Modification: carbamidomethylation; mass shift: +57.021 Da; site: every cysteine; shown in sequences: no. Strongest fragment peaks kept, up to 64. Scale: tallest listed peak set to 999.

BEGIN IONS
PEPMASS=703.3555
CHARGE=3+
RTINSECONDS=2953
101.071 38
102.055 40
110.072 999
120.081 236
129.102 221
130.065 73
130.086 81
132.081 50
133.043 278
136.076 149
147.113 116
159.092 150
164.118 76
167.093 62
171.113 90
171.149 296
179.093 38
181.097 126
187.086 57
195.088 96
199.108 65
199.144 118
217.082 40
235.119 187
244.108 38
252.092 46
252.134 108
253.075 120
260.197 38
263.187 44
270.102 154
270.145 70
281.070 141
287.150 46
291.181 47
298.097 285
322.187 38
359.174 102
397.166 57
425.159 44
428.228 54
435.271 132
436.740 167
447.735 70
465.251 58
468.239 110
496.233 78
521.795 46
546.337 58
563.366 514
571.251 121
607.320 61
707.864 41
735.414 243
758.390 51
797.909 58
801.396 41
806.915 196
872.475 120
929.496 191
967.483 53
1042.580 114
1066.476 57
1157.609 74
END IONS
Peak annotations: 110.072 H immonium, 120.081 F immonium, 129.102 y1-H2O, 130.086 y1-NH3, 133.043 C(cam) immonium, 147.113 y1, 159.092 W immonium, 167.093 int. GH-CO, 171.113 int. LG, 171.149 a2, 181.097 int. PT-H2O, 195.088 int. GH, 199.108 int. PT, 199.144 b2, 235.119 int. HP, 252.134 int. PTA-H2O, 260.197 y2, 270.102 int. CH-CO, 270.145 int. PTA, 298.097 int. CH, 359.174 b3, 397.166 int. VCH, 428.228 y7-NH3++, 436.740 y7++, 465.251 y8++, 468.239 a4, 496.233 b4, 521.795 y9++, 546.337 y4-NH3, 563.366 y4, 571.251 int. PTAWD, 707.864 y12++, 735.414 y6, 758.390 y13++, 797.909 y14-H2O++, 806.915 y14++, 872.475 y7, 929.496 y8, 1042.580 y9, 1066.476 b9, 1157.609 y10
Leading candidate: VVCHPTAWDLGHGDFRIK
Match probability: 99%
Close rivals: -
Chemical formula: C95H142N28O25S
Calculated monoisotopic mass: 2107.0422 Da
Backbone bonds with an ion: 13 of 17
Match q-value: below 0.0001
Organism: Mus musculus
Neutral mass: 2107.045 Da

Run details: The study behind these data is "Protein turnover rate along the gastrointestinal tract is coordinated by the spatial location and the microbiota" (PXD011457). The specimen is from Mus musculus. Sample conditions: fraction: SAX fraction pH 3. Protease used: trypsin. MS2 fragmentation method: HCD.